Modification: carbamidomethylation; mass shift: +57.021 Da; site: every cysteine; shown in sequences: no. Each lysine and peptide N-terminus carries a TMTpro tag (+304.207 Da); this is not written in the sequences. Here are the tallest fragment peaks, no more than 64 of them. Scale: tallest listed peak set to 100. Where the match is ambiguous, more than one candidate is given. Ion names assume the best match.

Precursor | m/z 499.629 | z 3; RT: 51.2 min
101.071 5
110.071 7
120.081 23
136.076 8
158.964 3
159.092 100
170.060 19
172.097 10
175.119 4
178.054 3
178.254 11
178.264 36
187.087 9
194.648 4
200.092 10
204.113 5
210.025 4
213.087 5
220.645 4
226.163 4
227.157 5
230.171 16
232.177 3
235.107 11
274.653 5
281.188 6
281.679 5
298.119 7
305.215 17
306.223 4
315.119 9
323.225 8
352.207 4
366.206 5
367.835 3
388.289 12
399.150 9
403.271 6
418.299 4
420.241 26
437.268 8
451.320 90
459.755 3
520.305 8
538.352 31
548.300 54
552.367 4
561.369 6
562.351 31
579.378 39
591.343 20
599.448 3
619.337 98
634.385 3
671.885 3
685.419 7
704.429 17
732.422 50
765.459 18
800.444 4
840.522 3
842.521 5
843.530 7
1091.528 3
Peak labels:
y_1+ 451.320
y_1++ 226.163
y_2+ 579.378
y_3+ 765.459
b_1+ 420.241
b_2+ 548.300
b_3+ 619.337
b_4+ 732.422
y_2-H2O+ 561.369
y_2-NH3+ 562.351
y_2-NH3++ 281.679
a_2+ 520.305
a_3+ 591.343
a_4+ 704.429
Imm-Q 101.071
Imm-W 159.092
intact tag 305.215
Sequence: DQALWQK
ID confidence: 0.99
Formula: C56[13C]14H111N13[15N]4O18; Share of listed intensity explained: 62%; Backbone bonds with an ion: 6 of 6

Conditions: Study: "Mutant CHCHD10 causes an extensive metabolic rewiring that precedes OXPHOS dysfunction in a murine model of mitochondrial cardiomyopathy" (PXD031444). The sample was sourced from Mus musculus. Sample conditions: material: heart. The digestion used trypsin. Fragmentation: HCD; instrument: Orbitrap Fusion Lumos.